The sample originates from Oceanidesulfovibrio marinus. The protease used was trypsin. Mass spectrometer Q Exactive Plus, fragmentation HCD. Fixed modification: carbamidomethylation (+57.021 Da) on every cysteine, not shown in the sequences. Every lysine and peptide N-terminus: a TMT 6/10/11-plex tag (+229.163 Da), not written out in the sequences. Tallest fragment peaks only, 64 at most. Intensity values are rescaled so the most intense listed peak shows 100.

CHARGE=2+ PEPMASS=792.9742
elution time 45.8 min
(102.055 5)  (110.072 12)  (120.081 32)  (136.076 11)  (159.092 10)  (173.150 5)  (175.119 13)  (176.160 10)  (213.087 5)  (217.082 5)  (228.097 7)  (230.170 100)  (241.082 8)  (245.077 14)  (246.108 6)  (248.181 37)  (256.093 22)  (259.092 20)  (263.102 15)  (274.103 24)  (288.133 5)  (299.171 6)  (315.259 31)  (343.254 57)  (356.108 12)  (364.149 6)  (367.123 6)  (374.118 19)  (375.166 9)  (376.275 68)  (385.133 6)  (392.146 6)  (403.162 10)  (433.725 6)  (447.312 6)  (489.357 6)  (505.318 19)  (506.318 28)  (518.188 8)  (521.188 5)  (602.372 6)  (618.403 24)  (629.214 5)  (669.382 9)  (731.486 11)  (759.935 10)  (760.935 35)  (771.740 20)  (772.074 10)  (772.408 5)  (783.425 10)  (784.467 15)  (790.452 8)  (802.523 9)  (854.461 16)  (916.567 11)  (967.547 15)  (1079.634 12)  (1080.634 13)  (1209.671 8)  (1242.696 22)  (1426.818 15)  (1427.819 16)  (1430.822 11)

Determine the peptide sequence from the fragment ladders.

Precursor m/z 792.9742 at 2+ works out to 1583.934 Da neutral mass.

y ladder (C-terminus first), start = water + proton (19.018):
y1 376.275: +357.257 = K(+229.16)
y2 505.318: +129.043 = E
y3 618.403: +113.085 = L/I
y4 731.486: +113.083 = L/I
y5 802.523: +71.037 = A
y6 916.567: +114.044 = N
y7 1079.634: +163.067 = Y
y8 1242.696: +163.062 = Y
Remaining mass between the last y ion and MH+: 342.25 = L/I with the terminal +229.16

Series: b; read from: N-terminus; start: a proton (1.007):
b1 343.254: +342.247 = L/I with the terminal +229.16
b2 506.318: +163.064 = Y
b3 669.382: +163.064 = Y
b4 783.425: +114.043 = N
b5 854.461: +71.036 = A
b6 967.547: +113.086 = L/I
b7 1080.634: +113.087 = L/I
b8 1209.671: +129.037 = E
From: last b ion; to: whole peptide (MH+ - H2O); difference: 357.26 = K(+229.16)

For the matched peptide, IYYNAILEK, the calculated mass is 1583.933 Da. The masses do not tell L from I, so that choice is not read from the ladders.

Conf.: high, 99%
Fragment assignments:
102.055  E immonium
136.076  Y immonium
230.170  cleaved tag
299.171  NAI internal
315.259  a1
343.254  b1
376.275  y1
505.318  y2
506.318  b2
618.403  y3
669.382  b3
731.486  y4
783.425  b4
784.467  parent-NH3^2+
802.523  y5
854.461  b5
916.567  y6
967.547  b6
1079.634  y7
1080.634  b7
1209.671  b8
1242.696  y8